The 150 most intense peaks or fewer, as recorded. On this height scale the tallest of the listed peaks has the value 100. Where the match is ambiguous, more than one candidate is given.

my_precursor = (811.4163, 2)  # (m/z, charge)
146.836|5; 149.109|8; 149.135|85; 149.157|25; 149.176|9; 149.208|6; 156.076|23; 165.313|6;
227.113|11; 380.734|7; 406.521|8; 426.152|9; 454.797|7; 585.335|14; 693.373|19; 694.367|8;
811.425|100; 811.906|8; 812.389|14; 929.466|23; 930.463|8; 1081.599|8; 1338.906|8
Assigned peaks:
y1+ +H: 156.076
y2+ +A: 227.113
y6+: 693.373
b4+: 426.152
b8+: 929.466
y12-NH3++: 694.367
b8+ isotope: 930.463
Call: C[Carbamidomethyl]GAHYKLVPQQLAH
Reliability: 90%
Calculated mass: 1620.8195 Da
Precursor mass error: -0.9 ppm
Source protein: Cytochrome c oxidase subunit 5B, mitochondrial (COX5B, P10606)
Location: 116-129
Taxon: Homo sapiens
Measured neutral mass: 1620.818 Da
Residues the ladder does not order: C1-H4, Y5-V8, P9-L12

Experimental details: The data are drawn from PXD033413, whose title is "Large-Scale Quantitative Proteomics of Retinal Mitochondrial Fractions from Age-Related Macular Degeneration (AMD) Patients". The origin of the sample is Homo sapiens. The sample: material: retinal pigment epithelium, organelle-enriched fraction; clinical group: early AMD (Minnesota Grading System stage 2). Cleaved with trypsin. Instrument = Orbitrap Fusion Lumos.